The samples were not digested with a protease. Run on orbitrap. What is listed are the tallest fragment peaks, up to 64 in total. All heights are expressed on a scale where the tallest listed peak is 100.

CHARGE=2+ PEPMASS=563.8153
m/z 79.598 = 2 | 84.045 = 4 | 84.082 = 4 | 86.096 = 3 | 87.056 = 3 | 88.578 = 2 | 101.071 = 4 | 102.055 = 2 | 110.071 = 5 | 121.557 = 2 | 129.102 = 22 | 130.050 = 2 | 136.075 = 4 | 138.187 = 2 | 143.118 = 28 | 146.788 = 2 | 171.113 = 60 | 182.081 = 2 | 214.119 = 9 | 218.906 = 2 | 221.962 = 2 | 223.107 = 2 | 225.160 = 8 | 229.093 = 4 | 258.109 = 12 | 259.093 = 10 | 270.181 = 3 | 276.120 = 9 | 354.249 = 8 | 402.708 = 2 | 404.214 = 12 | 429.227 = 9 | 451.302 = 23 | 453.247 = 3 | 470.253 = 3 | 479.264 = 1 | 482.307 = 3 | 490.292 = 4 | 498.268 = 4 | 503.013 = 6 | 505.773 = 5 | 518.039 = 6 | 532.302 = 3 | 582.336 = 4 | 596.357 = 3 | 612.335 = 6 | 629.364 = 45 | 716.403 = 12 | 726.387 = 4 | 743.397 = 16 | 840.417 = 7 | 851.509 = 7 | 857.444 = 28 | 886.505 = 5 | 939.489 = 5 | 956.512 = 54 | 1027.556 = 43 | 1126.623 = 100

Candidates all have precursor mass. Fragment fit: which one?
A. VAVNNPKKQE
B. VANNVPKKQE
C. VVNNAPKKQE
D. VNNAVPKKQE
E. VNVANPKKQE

A fits best. Matched b and y ions per candidate: 14 for A, 10 for B, 8 for C, 9 for D and 10 for E.

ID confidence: 0.99
Peak identities:
immonium E-H2O	84.045
immonium K-NH3	84.082
immonium N	87.056
immonium Q	101.071
immonium E	102.055
y1-H2O	130.050
a2	143.118
b2	171.113
int. VN	214.119
int. NN	229.093
y2-H2O	258.109
y2-NH3	259.093
b3	270.181
y2	276.120
int. PKK	354.249
y3	404.214
y7²⁺	429.227
y8-NH3²⁺	470.253
int. PKKQ	482.307
b9²⁺	490.292
b5	498.268
y9-NH3²⁺	505.773
y4	532.302
y5-NH3	612.335
y5	629.364
y6-NH3	726.387
y6	743.397
y7-NH3	840.417
b8	851.509
y7	857.444
y8-NH3	939.489
y8	956.512
y9	1027.556
precursor	1126.623